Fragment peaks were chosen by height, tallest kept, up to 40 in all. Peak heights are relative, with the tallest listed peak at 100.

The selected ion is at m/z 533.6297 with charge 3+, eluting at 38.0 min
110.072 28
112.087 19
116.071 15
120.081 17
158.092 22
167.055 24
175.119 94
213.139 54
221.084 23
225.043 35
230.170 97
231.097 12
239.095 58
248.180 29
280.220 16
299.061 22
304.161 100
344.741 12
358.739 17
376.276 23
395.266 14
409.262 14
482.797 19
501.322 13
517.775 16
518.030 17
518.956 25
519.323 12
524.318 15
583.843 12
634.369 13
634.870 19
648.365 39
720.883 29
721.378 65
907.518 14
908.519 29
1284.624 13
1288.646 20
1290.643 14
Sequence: [TMT6plex]-K[TMT6plex]ETFTTEER
How sure: near certain, 99%
Modifications: a TMT 6/10/11-plex tag on the N-terminus and a TMT 6/10/11-plex tag on K1
Elemental formula: C64[13C]8H117N15[15N]2O23
Monoisotopic mass: 1597.8717 Da
Explained intensity: 41%
Bond coverage: 6 of 8
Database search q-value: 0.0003
Protein: 2-oxoadipate dehydrogenase complex component E1 (DHTKD1, F6YFS5)
Organism: Equus caballus
Observed mass: 1597.867 Da
Stretches of unproven order: K1-E2
Explained peaks: y1 (175.119) | y2 (304.161) | b2²⁺ (358.739) | b3²⁺ (409.262) | b4²⁺ (482.797) | b6²⁺ (583.843) | b7²⁺ (648.365) | y1-NH3 (158.092) | b5-H2O²⁺ (524.318) | imm(R-NH3) (112.087) | imm(F) (120.081) | cleaved tag (230.170)

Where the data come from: The sample material stems from Equus caballus. Experimental condition: strain: Warmblood; material: gluteus medius muscle; mixed groups: myofibrillar myopathy and control horses in one TMT10 set; extract: RIPA buffer protein extract, tryptic peptides. Proteolysis: trypsin. MS used: Q Exactive HF.